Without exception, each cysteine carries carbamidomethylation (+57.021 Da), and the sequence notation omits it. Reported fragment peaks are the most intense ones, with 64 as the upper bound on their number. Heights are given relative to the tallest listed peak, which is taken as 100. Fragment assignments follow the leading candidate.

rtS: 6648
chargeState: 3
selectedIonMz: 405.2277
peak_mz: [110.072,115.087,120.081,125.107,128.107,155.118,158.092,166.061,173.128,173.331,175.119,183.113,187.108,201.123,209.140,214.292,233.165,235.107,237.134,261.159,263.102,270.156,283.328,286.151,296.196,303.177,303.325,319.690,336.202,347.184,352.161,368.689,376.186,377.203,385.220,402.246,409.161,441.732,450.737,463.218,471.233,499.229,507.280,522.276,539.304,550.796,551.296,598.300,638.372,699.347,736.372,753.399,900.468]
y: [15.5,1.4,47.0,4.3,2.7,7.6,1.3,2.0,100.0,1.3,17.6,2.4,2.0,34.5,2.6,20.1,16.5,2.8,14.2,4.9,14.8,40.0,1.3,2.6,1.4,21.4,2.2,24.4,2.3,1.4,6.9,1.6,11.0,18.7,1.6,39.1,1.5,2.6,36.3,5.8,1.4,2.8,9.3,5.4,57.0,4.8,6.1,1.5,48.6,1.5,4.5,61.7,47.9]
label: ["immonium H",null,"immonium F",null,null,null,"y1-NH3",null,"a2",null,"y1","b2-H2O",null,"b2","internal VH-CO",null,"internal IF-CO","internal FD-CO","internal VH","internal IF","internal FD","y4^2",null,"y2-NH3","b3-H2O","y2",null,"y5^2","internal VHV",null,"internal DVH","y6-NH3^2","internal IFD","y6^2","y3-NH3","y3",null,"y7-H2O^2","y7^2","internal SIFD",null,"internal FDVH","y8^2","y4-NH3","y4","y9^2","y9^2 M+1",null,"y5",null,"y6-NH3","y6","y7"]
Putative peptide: LSIFDVHVQR
Probability correct: 0.99
Modifications: none; Elemental formula: C55H88N16O15; Precursor mass error: -0.2 ppm; Intensity explained: 93%; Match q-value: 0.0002

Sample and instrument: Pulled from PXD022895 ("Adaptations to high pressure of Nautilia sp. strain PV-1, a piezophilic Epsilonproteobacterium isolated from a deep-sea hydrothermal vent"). Sample organism: Nautilia sp. PV-1. Recorded for this sample: strain: PV-1; material: cells; genome: NZ_CP026530. Cleaved with trypsin. Measurements were performed with Q Exactive HF as the instrument.